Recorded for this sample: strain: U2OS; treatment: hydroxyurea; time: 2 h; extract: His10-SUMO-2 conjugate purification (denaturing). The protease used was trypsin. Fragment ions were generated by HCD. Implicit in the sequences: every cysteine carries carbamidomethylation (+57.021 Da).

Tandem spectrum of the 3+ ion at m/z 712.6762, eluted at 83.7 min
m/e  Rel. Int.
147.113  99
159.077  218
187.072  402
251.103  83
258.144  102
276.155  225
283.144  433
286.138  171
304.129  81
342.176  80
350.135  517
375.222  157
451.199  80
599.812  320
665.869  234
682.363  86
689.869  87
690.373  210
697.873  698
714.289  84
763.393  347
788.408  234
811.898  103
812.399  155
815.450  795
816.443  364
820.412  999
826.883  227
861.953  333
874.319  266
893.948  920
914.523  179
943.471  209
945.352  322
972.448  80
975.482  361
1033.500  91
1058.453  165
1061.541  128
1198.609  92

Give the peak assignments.
ion	m/z
y1	147.113
y2	276.155
y3	375.222
y7	815.450
y8	914.523
y10	1198.609
y10++	599.812
y12++	697.873
y13++	763.393
y14++	820.412
y15++	893.948
y16++	975.482
b2	187.072
b3	350.135
y2-H2O	258.144
y12-CH4SO++	665.869
y14-NH3++	811.898
y15-CH4SO++	861.953
b9-NH3	1058.453
a2	159.077
y14-NH3++ isotope	812.399

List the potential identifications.
ADYFNMPVHM(ox)VPTELVEK, probability 99%

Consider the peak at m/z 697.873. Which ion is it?
m/z 697.873 corresponds to y12++, i.e. the last 12 residues (PVHMVPTELVEK), charge 2+.

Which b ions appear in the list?
b2 and b3.

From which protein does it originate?
Lysine-specific demethylase 5C (KDM5C, P41229), residues 406 to 423.